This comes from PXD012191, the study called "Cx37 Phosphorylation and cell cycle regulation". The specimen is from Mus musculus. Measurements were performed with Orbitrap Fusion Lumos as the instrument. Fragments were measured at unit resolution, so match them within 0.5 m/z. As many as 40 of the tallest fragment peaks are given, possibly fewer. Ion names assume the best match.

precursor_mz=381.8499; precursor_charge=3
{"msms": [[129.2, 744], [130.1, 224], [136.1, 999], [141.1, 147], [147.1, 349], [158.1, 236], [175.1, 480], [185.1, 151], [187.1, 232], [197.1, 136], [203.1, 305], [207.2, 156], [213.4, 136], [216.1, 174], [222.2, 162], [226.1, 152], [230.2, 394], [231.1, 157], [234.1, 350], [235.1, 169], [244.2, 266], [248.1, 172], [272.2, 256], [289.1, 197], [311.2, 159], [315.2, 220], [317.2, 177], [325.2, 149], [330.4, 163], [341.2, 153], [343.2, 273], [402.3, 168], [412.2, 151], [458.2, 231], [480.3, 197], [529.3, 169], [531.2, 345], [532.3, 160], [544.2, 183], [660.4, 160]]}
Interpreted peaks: 129.2 y(1)-H2O, 136.1 immonium Y, 147.1 y(1), 216.1 a(2) or y(2)-H2O, 226.1 b(2)-H2O, 234.1 y(2), 244.2 b(2), 315.2 a(3), 325.2 b(3)-H2O, 343.2 b(3), 458.2 b(4), 529.3 b(5), 544.2 y(4)
Rank 1: KDVDAAYM(+15.99)SK, firm, 99%
Modified residues: oxidation on M8; Theoretical neutral mass: 1142.5278 Da; Mass error: +0.1 ppm; Intensity explained: 43%; Backbone bonds with an ion: 7 of 9; Source protein: Keratin, type II cytoskeletal 73 (Krt73, Q6NXH9); Taxon: Mus musculus; Order not fixed by the main ion series: K1-D2, Y7-M8